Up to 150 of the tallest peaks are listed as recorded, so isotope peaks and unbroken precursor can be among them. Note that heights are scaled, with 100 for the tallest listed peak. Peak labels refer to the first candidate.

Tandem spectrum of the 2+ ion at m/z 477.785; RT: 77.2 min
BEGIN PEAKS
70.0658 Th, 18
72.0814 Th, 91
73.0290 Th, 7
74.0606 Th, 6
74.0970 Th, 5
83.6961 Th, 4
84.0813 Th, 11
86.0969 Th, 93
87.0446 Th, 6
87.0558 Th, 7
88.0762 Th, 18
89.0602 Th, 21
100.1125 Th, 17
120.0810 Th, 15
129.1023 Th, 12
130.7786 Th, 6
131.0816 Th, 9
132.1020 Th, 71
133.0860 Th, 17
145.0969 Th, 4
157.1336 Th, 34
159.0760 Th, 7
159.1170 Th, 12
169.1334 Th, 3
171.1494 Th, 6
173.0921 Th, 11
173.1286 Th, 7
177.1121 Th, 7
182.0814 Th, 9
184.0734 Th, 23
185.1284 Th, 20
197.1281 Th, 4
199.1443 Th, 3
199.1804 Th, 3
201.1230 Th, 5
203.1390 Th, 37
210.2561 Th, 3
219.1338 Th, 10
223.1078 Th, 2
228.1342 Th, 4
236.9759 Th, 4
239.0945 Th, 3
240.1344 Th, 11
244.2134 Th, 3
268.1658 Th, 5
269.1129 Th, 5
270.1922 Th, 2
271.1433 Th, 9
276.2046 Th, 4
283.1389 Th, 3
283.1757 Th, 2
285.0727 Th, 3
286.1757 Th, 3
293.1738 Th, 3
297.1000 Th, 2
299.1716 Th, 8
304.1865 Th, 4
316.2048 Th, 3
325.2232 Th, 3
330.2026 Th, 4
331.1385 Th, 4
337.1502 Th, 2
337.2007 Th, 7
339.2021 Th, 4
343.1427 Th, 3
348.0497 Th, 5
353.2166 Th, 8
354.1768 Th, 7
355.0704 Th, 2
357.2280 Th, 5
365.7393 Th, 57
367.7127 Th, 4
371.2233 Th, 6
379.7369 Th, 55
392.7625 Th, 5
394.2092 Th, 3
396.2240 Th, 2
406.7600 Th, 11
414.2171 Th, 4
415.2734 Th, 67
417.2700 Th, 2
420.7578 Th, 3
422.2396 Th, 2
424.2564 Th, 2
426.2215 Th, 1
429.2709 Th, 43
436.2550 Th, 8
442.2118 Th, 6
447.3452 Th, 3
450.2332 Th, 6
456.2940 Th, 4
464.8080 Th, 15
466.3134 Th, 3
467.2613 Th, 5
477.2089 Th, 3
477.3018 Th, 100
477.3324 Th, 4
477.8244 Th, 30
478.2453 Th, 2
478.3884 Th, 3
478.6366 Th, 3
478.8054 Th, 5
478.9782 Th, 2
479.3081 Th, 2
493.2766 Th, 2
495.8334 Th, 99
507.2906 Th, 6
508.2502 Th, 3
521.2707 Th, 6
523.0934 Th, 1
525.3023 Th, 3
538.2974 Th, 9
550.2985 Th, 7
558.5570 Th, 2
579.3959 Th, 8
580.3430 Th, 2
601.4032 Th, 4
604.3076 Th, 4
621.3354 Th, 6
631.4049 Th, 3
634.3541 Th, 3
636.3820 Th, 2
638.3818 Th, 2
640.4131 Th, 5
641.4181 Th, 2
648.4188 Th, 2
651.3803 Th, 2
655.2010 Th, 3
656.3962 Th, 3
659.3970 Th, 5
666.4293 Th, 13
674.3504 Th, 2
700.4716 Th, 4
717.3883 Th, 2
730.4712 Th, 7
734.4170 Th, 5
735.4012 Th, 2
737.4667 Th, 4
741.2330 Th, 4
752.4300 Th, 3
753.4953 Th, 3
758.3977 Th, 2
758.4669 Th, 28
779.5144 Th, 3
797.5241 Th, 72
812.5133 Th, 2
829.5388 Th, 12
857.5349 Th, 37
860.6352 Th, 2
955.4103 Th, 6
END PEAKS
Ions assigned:
mz,ion
70.07,imm. P
74.06,imm. T
86.10,imm. L/I
87.06,imm. N
132.10,y1+
157.13,a2+
185.13,b2+
203.14,y2+
240.13,int. PAA
283.14,int. NPA
286.18,y3-H2O+
299.17,b3+
304.19,y3+
353.22,int. PAAL
354.18,int. NPAA
396.22,b4+
417.27,y4+
450.23,b5-NH3+
467.26,b5+
521.27,b6-NH3+
525.30,int. PAALTA
538.30,b6+
634.35,b7-NH3+
638.38,y7-H2O+
651.38,b7+
656.40,y7+
734.42,b8-H2O+
735.40,b8-NH3+
752.43,b8+
Peptide call: ALNPAALTAL
ID confidence: 99%
Close rivals: -
Theoretical neutral mass: 953.5546 Da; Intensity explained: 23%; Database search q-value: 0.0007; From protein: Probable RNA-binding protein 23 (RBM23, Q86U06); Residues: 408-417; Residues the ladder does not order: A1-L2

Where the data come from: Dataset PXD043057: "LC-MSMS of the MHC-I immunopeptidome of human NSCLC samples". The sample was sourced from Homo sapiens. There was no protease digestion in this experiment. The instrument in this experiment was orbitrap.